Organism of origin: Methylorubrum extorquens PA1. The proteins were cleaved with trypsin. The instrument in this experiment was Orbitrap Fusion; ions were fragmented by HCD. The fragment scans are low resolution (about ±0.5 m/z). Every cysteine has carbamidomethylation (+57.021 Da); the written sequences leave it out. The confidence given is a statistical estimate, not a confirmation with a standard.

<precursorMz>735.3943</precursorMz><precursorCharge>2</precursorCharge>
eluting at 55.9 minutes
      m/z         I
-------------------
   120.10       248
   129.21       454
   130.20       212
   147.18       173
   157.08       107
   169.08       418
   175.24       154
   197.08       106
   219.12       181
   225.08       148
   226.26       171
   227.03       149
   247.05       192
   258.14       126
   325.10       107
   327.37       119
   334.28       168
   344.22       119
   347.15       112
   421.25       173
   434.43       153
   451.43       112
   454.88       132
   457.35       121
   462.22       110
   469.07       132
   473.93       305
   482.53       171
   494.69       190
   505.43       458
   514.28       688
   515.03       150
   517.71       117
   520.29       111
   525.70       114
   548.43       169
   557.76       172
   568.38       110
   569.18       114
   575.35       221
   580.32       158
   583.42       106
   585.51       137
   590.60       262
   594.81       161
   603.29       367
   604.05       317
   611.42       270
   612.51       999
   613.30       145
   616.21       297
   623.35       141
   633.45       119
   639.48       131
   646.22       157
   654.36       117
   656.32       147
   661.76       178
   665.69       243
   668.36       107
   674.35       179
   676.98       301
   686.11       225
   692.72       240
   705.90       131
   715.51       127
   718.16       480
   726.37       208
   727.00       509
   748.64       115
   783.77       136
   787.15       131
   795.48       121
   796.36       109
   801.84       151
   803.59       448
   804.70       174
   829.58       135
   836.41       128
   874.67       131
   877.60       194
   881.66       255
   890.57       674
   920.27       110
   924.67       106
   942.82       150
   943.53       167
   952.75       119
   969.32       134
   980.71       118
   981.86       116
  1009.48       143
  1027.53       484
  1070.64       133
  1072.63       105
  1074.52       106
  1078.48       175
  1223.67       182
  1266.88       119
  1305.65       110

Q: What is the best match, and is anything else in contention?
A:
- VFPVHSPMIDSIK | 0.99

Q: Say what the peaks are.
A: 612.51 [y11++]; 514.28 [y9++]; 890.57 [y8]; 1027.53 [y9]; 129.21 [y1-H2O]; 803.59 [y7]; 120.10 [Imm-F]; 686.11 [y12++]; 575.35 [y5]; 726.37 [p-H2O++]; 247.05 [b2]; 1223.67 [y11]; 219.12 [a2]; 804.70 [y7 isotope]; 147.18 [y1]; 580.32 [b5]; 344.22 [b3]; 347.15 [y3]; 462.22 [y4]; 1305.65 [b12-H2O]

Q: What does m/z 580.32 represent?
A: What appears at m/z 580.32 is b5, namely the first 5 residues (VFPVH), charge 1+.

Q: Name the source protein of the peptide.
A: Large ribosomal subunit protein bL19 (rplS, A9W963), residues 75 to 87.